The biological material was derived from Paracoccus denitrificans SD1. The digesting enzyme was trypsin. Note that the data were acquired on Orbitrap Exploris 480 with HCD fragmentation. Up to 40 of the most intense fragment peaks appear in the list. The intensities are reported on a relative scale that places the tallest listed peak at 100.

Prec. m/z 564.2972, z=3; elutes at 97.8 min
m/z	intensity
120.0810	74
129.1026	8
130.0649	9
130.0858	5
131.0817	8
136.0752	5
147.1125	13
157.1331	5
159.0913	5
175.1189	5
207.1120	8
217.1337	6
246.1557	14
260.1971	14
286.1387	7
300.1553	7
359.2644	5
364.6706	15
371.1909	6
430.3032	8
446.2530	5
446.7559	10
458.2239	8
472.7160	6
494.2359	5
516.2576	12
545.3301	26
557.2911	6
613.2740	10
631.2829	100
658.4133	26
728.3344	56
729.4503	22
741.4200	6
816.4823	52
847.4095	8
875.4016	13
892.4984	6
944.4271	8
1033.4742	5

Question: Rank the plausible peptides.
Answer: RPFDDPFSAIDAVLK
Confidence: very strong, 99%
Next best: n/a

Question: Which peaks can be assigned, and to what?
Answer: 147.1125 [y1] | 260.1971 [y2] | 359.2644 [y3] | 430.3032 [y4] | 545.3301 [y5] | 658.4133 [y6] | 729.4503 [y7] | 816.4823 [y8] | 516.2576 [b4] | 631.2829 [b5] | 728.3344 [b6] | 364.6706 [b6++] | 875.4016 [b7] | 1033.4742 [b9] | 129.1026 [y1-H2O] | 130.0858 [y1-NH3] | 613.2740 [b5-H2O] | 944.4271 [b8-H2O] | 472.7160 [b8-H2O++] | 847.4095 [a7] | 286.1387 [internal DAV] | 300.1553 [internal AID] | 371.1909 [internal AIDA] | 120.0810 [immonium F]

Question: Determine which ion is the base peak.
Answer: The signal at m/z 631.2829 corresponds to b5, namely the first 5 residues (RPFDD), charge 1+.

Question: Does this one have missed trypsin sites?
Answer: Count: 0.

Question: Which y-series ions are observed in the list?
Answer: y1, y2, y3, y4, y5, y6, y7 and y8.

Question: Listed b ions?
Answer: b4, b5, b6, b7 and b9.